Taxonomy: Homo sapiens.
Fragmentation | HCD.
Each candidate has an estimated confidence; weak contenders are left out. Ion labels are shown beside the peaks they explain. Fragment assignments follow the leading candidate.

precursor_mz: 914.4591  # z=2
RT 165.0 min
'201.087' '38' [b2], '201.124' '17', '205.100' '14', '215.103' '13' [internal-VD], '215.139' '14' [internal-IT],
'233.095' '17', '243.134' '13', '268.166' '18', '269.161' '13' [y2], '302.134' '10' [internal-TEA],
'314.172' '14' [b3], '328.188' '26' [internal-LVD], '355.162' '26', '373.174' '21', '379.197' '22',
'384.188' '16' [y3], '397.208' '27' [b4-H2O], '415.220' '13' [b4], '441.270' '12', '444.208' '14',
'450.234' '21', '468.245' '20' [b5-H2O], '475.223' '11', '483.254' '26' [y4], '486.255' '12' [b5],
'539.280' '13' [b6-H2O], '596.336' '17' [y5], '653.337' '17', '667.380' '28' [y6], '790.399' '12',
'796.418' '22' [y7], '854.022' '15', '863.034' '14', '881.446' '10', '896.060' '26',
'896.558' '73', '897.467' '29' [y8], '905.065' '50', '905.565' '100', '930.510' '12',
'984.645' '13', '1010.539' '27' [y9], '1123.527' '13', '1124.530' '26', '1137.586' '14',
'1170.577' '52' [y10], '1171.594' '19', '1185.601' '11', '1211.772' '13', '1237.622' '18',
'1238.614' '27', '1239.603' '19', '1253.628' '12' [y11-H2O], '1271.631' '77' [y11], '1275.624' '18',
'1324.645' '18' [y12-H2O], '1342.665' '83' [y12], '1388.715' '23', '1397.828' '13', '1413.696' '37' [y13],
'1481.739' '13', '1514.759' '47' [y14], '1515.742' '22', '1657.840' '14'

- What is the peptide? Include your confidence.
  EAITAATC(+57.02)LTEALVDHL, probability 0.99

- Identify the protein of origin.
  Biogenesis of lysosome-related organelles complex 1 subunit 1 (BLOC1S1, P78537), residues 54 to 70.